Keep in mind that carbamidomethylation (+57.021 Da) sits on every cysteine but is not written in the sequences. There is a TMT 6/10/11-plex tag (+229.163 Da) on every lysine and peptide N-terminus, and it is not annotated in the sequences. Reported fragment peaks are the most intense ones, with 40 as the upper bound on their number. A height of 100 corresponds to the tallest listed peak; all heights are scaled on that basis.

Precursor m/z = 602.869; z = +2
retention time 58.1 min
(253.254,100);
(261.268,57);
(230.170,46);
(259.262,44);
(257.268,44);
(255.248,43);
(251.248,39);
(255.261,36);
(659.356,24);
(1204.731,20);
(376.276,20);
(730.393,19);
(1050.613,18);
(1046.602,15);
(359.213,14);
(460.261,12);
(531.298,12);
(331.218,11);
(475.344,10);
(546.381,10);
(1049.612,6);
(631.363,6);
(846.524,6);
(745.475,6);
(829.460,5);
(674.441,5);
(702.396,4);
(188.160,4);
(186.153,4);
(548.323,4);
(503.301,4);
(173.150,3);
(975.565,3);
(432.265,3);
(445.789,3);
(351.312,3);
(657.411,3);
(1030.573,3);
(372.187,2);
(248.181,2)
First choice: ETAQAVK 0.99
PTMs: only the fixed ones | Calculated monoisotopic mass: 1203.7229 Da | Bonds covered: 6 of 6 | Order not shown by the fragments: none
Peak labels: 376.276 (y1 +K), 475.344 (y2 +V), 546.381 (y3 +A), 674.441 (y4 +Q), 745.475 (y5 +A), 846.524 (y6 +T), 359.213 (b1 +E), 460.261 (b2 +T), 531.298 (b3 +A), 659.356 (b4 +Q), 730.393 (b5 +A), 829.460 (b6 +V), 657.411 (y4-17), 331.218 (a1), 432.265 (a2), 503.301 (a3), 631.363 (a4), 702.396 (a5), 1204.731 (p), 372.187 (internal-TAQA), 230.170 (cleaved tag)

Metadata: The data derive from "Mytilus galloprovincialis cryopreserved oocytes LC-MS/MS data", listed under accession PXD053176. Sample source (organism): Mytilus galloprovincialis. Recorded for this sample: material: oocytes; multiplexed conditions: seawater control, DMSO 1.5 M, ethylene glycol 1.5 M, each cryoprotectant with flash freezing or monitored slow freezing; fraction: 4. Proteins were proteolysed with trypsin. Source instrument: LTQ Orbitrap Elite.